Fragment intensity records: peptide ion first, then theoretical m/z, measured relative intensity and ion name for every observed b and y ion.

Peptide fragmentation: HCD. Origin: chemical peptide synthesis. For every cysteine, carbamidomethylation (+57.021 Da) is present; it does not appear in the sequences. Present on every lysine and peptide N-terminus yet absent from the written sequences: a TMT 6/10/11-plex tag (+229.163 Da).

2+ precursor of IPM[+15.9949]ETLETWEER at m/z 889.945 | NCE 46
175.12   100% (y1)
304.16   73% (y2)
343.25   81% (b1)
433.20   10% (y3)
440.31   4% (b2)
619.28   19% (y4)
716.39   3% (b4)
720.33   40% (y5)
817.43   2% (b5)
849.37   8% (y6)
962.46   23% (y7)
1063.51   13% (y8)
1192.55   7% (y9)

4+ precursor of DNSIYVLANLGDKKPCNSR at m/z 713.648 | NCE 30
449.94   100% (y7 3+)
546.27   50% (b3)
644.37   50% (y13 3+)
659.36   100% (b4)
674.40   50% (y7 2+)
760.42   75% (y9 2+)
822.42   100% (b5)
873.99   75% (y11 2+)
909.51   100% (y12 2+)
921.49   75% (b6)
966.05   75% (y13 2+)
1015.58   25% (y14 2+)

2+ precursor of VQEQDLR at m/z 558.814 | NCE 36
175.12   19% (y1)
288.20   100% (y2)
329.24   12% (b1)
457.30   8% (b2)
531.29   1% (y4)
586.34   9% (b3)
714.40   6% (b4)
788.39   6% (y6)
829.43   80% (b5)
942.51   6% (b6)

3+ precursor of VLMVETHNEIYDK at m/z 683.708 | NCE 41
329.24   39% (b1)
376.28   100% (y1)
442.32   58% (b2)
491.30   27% (y2)
520.29   7% (b7 2+)
573.36   84% (b3)
577.32   11% (b8 2+)
641.84   4% (b9 2+)
654.37   50% (y3)
672.43   51% (b4)
767.45   20% (y4)
801.47   62% (b5)
896.49   10% (y5)
902.52   35% (b6)
1010.54   11% (y6)
1147.59   3% (y7)

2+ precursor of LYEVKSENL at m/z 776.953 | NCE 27
246.14   3% (y2)
343.25   68% (b1)
506.32   27% (b2)
546.35   37% (b5 2+)
589.86   18% (b6 2+)
635.36   36% (b3)
654.38   100% (b7 2+)
711.41   72% (b8 2+)
734.43   22% (b4)
819.48   25% (y5)
918.55   29% (y6)
1047.59   12% (y7)
1210.65   33% (y8)

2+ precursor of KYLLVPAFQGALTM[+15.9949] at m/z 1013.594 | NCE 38
166.05   38% (y1)
267.10   66% (y2)
380.18   9% (y3)
508.24   2% (y5)
587.43   31% (b1)
622.41   52% (b7 2+)
695.95   16% (b8 2+)
750.49   28% (b2)
759.98   15% (b9 2+)
788.49   22% (b10 2+)
824.01   7% (b11 2+)
863.58   56% (b3)
951.46   1% (y9)
976.66   100% (b4)
1075.73   98% (b5)
1243.82   9% (b7)
1390.89   4% (b8)
1518.94   1% (b9)